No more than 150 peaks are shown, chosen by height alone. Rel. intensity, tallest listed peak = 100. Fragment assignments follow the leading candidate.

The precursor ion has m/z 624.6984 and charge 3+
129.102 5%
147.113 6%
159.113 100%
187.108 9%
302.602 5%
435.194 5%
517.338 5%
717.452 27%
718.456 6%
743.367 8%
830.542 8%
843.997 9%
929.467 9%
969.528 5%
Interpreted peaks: 129.10 y1-H2O, 147.11 y1, 159.11 a2, 187.11 b2, 517.34 y5, 717.45 y7, 718.46 y7 M+1, 830.54 y8, 929.47 b8
Putative IDs:
1) SVDEVRDKLISLGLSLK (confidence 0.90)
Modified residues: none
Molecular formula: C82H146N22O27
Precursor error: +0.3 ppm
Explained intensity: 84%
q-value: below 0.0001
Order not fixed by the main ion series: S1-V2, D3-K8, S11-L12, G13-L16

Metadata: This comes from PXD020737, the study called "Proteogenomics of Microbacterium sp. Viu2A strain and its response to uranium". Sample origin: Microbacterium sp. The proteins underwent trypsin digestion. Data acquired on Q Exactive HF.